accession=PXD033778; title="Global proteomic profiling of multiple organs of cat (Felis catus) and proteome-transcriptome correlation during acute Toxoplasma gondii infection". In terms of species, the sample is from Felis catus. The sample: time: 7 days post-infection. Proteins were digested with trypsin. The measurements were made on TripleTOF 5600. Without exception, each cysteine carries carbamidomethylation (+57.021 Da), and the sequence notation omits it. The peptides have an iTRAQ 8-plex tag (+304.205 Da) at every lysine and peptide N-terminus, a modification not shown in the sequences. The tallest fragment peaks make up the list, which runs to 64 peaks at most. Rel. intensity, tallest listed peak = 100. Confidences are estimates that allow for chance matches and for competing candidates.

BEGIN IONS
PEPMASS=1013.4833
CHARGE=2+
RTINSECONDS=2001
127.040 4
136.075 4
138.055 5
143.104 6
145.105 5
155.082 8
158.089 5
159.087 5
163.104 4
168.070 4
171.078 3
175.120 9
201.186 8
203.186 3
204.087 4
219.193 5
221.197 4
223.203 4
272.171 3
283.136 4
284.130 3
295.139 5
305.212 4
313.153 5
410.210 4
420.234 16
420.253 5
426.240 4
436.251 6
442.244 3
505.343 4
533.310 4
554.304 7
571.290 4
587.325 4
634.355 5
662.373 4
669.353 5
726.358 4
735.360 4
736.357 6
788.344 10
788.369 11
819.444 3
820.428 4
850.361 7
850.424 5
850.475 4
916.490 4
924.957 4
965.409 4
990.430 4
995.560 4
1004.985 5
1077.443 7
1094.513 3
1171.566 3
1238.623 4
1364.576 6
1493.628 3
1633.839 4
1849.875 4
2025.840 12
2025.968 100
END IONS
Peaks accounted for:
136.075,immonium Y
175.120,y1
305.212,tag ion
420.234,b1
662.373,b3
788.369,y6
990.430,y8
1004.985,precursor-NH3++
1077.443,y9
1238.623,b9
1364.576,y12
1493.628,y13
2025.968,precursor
Leading candidate: DLESTVSSDSYFSER
Probability: 0.99
Modified residues: only the fixed ones; Formula: C79[13C]7H132N21[15N]O34; Calculated monoisotopic mass: 2024.9481 Da; Matched intensity: 42%; Bond coverage: 7 of 14; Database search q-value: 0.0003; Protein match: E3 ubiquitin-protein ligase listerin (LTN1, A0ABI7Y773); Stretches of unproven order: S4-V6, S8-D9, S10-E14